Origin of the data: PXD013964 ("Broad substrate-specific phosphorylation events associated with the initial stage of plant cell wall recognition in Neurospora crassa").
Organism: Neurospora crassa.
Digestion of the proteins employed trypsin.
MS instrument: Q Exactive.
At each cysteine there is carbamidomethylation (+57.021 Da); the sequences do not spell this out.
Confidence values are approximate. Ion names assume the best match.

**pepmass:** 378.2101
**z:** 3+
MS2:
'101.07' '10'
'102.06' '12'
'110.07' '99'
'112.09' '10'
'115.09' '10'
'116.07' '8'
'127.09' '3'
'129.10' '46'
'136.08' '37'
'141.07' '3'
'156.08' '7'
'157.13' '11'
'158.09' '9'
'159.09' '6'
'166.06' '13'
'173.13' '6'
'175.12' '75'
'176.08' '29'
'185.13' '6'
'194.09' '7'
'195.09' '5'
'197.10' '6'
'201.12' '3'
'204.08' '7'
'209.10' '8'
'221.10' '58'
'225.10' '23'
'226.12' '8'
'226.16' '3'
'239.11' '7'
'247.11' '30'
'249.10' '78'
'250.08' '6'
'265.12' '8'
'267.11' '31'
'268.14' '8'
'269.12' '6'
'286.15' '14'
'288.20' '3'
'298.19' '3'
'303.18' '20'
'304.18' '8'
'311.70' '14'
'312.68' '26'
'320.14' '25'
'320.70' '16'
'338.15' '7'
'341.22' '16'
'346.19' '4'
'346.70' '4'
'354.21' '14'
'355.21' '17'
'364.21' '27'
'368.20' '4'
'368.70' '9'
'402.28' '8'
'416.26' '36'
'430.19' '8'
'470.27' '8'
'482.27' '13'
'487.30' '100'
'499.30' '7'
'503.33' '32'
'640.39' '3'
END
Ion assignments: 175.12 y(1) +R, 402.28 y(3) +VK, 503.33 y(4) +T, 640.39 y(5) +H, 320.70 y(5) 2+, 364.21 y(6) 2+ +S, 158.09 y(1)-NH3, 311.70 y(5)-H2O 2+, 355.21 y(6)-H2O 2+, 102.06 a(1), 265.12 a(2), 110.07 immonium H, 112.09 immonium R-NH3, 136.08 immonium Y
Ranked matches:
1. EYISHTVKR, favoured, 80%
2. other, outside chance, 20%
Observed mass: 1131.608 Da